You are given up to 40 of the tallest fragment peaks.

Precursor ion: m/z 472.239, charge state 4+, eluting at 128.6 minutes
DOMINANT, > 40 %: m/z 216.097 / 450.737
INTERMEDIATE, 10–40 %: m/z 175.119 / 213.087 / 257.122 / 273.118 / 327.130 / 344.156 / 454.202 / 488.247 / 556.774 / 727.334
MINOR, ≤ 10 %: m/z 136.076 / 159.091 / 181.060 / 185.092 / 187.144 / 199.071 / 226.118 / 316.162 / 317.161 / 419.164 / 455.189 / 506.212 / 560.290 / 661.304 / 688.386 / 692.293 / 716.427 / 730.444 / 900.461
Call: TQHFFLPDPDKTFHR (90%)
Modifications: none
Matched intensity: 27%
Bonds covered: 6 of 14
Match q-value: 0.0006
Species: Pseudomonas putida
Neutral mass: 1884.927 Da
Stretches of unproven order: T1-F5, P7-D8, P9-D10, T12-H14
Ions assigned:
y1: 175.12
y4: 560.29
y5: 688.39
y7: 900.46
y7^2: 450.74
y9^2: 556.77
b5: 661.30
b2-NH3: 213.09

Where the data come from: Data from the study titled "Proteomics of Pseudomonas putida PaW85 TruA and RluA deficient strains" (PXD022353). The biological material was derived from Pseudomonas putida KT2440. Conditions of this sample: strain: PaW85 (KT2440 isogenic); material: whole cells; genotype: rluA deletion; medium: M9 glucose + casamino acids; time: mid-log phase. Cleavage enzyme: trypsin. MS instrument: LTQ Orbitrap XL.